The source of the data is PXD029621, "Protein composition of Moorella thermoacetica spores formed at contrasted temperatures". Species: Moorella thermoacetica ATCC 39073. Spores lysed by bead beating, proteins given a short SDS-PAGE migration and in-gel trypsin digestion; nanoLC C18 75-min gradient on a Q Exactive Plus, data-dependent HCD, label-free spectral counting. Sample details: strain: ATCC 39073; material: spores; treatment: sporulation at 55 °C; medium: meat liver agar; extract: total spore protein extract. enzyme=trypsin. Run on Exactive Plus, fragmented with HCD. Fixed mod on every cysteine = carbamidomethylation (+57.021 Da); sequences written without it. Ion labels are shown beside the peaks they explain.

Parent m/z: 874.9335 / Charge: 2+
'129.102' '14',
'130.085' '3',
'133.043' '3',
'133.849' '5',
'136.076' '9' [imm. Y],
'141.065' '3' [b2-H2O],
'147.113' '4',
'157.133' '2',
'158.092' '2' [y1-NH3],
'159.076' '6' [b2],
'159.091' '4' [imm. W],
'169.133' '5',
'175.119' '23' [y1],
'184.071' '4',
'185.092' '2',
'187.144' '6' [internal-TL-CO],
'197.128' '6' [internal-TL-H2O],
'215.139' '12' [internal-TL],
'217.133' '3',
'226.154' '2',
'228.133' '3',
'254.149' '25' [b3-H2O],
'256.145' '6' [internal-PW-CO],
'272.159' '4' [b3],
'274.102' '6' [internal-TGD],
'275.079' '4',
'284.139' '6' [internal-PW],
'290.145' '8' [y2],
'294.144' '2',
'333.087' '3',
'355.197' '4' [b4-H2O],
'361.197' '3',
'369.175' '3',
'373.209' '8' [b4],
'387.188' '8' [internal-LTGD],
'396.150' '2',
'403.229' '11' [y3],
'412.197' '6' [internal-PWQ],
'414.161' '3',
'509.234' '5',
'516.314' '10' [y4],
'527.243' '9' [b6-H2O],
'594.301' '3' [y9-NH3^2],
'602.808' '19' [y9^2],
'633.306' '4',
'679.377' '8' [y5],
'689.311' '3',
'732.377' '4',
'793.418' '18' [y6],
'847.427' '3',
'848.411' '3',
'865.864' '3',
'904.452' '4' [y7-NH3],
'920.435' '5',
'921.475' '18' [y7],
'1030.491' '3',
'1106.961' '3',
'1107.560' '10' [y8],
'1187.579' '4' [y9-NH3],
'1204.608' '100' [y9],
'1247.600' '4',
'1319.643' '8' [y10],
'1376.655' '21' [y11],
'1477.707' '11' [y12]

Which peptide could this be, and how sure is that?
GTLTGDPWQNYLLDR - almost certain

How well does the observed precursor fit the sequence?
The expected m/z is 874.9338, making the error -0.3 ppm.

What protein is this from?
AAA+ ATPase domain-containing protein (Moth_2317, Q2RG35), residues 69 to 83 (other genes whose proteins hold it: 3).

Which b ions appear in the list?
b2, b3 and b4.

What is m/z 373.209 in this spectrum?
The ion at m/z 373.209 is b4, corresponding to the first 4 residues (GTLT), charge 1+.